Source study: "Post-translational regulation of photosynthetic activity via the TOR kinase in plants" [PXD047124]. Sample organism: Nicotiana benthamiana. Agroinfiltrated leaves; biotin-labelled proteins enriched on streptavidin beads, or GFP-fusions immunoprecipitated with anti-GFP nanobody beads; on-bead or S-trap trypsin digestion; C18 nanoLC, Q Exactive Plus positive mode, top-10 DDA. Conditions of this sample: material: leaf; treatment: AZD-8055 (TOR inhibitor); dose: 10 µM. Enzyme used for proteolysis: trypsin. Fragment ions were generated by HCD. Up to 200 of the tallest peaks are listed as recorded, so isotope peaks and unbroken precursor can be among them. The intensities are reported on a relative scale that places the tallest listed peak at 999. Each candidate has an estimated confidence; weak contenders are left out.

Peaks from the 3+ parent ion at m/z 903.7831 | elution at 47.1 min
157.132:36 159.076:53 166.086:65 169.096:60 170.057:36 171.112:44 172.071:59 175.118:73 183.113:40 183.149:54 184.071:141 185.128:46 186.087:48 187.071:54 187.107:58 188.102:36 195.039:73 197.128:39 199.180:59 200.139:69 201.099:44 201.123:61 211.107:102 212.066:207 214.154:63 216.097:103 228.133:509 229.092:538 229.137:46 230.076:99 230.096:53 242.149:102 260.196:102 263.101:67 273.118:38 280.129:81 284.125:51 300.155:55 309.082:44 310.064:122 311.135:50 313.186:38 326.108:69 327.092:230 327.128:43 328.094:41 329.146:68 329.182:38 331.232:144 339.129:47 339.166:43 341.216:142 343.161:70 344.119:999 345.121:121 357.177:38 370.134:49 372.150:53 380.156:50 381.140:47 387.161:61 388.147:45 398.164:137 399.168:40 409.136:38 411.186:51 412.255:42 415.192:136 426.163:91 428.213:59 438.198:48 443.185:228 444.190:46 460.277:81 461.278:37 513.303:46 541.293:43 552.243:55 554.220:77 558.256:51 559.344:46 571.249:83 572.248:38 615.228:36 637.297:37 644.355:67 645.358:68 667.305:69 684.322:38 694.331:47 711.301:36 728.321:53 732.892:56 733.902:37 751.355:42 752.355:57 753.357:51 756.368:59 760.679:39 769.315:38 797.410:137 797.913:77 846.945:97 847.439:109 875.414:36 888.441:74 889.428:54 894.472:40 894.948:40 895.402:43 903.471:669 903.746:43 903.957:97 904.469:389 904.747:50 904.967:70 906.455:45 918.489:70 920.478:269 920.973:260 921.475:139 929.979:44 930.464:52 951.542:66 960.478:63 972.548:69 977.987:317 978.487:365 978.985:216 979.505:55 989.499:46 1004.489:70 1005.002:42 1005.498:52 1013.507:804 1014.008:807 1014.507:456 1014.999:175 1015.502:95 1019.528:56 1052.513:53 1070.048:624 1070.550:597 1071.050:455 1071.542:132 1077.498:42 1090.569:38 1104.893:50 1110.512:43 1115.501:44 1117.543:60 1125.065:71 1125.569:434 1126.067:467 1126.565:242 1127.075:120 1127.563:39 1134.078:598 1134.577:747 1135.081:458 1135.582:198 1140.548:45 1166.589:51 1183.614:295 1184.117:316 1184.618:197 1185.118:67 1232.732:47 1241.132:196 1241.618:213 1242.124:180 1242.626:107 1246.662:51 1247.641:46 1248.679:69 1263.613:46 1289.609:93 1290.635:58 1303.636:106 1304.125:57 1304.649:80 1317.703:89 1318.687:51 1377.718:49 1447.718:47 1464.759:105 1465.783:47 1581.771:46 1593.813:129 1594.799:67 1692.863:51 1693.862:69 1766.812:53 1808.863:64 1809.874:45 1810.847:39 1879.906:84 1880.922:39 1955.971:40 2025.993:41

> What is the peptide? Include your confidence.
NNDVQLADFVESEYLREQVEAIK
Posterior probability: 99%

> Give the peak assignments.
157.132 is internal LA-CO, 159.076 is internal AD-CO, 185.128 is internal LA, 187.071 is internal AD, 200.139 is internal VQ-CO, 201.099 is a2, 212.066 is b2-NH3, 214.154 is internal QL-CO, 228.133 is internal VQ, 229.092 is b2, 229.137 is internal VQ isotope, 230.076 is internal ND, 230.096 is b2 isotope, 242.149 is internal QL, 260.196 is y2, 263.101 is internal DF, 300.155 is internal LAD, 313.186 is internal QLA, 326.108 is b3-H2O, 327.092 is b3-NH3, 328.094 is b3-NH3 isotope, 329.146 is internal NDV, 331.232 is y3, 339.166 is internal EQV-H2O, 341.216 is internal VQL, 343.161 is internal DVQ, 344.119 is b3, 345.121 is b3 isotope, 357.177 is internal EQV, 412.255 is internal VQLA, 415.192 is a4, 426.163 is b4-NH3, 428.213 is internal QLAD, 443.185 is b4, 444.190 is b4 isotope, 460.277 is y4, 461.278 is y4 isotope, 554.220 is b5-NH3, 559.344 is y5, 571.249 is b5, 572.248 is b5 isotope, 667.305 is b6-NH3, 684.322 is b6, 732.892 is y12^2, 797.410 is y13^2, 797.913 is y13^2 isotope, 846.945 is y14^2, 847.439 is y14^2 isotope, 920.478 is y15^2, 920.973 is y15^2 isotope, 921.475 is y15^2 2nd isotope, 972.548 is y8, 977.987 is y16^2, 978.487 is y16^2 isotope, 978.985 is y16^2 2nd isotope, 1004.489 is y17-H2O^2, 1013.507 is y17^2, 1014.008 is y17^2 isotope, 1014.507 is y17^2 2nd isotope, 1070.048 is y18^2, 1070.550 is y18^2 isotope, 1071.050 is y18^2 2nd isotope, 1125.065 is y19-H2O^2, 1125.569 is y19-NH3^2, 1126.067 is y19-NH3^2 isotope, 1126.565 is y19-NH3^2 2nd isotope, 1127.075 is y19-NH3^2 3rd isotope, 1134.078 is y19^2, 1134.577 is y19^2 isotope, 1135.081 is y19^2 2nd isotope, 1135.582 is y19^2 3rd isotope, 1183.614 is y20^2, 1184.117 is y20^2 isotope, 1184.618 is y20^2 2nd isotope, 1185.118 is y20^2 3rd isotope, 1241.132 is y21^2, 1248.679 is y10, 1289.609 is y22-NH3^2, 1377.718 is y11, 1447.718 is y12-NH3, 1464.759 is y12, 1593.813 is y13, 1692.863 is y14, 1693.862 is y14 isotope, 2025.993 is y17